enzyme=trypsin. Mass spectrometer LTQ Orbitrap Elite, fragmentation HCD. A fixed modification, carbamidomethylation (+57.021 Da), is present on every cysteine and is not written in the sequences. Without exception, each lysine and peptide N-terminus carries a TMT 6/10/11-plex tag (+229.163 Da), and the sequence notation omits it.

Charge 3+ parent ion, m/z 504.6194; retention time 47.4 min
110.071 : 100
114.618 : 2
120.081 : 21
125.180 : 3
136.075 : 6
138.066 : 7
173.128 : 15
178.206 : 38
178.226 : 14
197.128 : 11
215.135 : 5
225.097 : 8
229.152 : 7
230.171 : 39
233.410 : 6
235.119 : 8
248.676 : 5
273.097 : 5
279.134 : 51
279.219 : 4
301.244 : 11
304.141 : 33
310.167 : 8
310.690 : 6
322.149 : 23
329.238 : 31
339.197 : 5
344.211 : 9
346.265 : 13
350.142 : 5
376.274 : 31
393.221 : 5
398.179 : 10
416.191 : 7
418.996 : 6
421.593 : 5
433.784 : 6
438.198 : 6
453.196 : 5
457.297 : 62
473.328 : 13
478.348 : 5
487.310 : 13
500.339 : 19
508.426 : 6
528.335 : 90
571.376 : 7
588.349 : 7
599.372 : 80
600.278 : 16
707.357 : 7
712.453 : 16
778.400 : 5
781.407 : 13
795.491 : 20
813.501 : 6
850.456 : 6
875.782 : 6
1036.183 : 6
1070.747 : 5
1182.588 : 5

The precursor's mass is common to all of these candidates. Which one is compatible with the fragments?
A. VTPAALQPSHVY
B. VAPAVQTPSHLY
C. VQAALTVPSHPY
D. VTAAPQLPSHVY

VQAALTVPSHPY, choice C. Matches among the b and y ions: 1 for A, 2 for B, 9 for C and 1 for D.

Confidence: 99%
Identified fragments: 110.071 [H immonium], 136.075 [Y immonium], 197.128 [VP internal], 225.097 [SH internal], 230.171 [whole tag], 235.119 [HP internal], 279.134 [y2], 301.244 [a1], 304.141 [PSH-18 internal], 322.149 [PSH internal], 329.238 [b1], 398.179 [y3-18], 416.191 [y3], 457.297 [b2], 500.339 [a3], 528.335 [b3], 571.376 [a4], 599.372 [b4], 600.278 [y5], 712.453 [b5], 795.491 [b6-18], 813.501 [b6]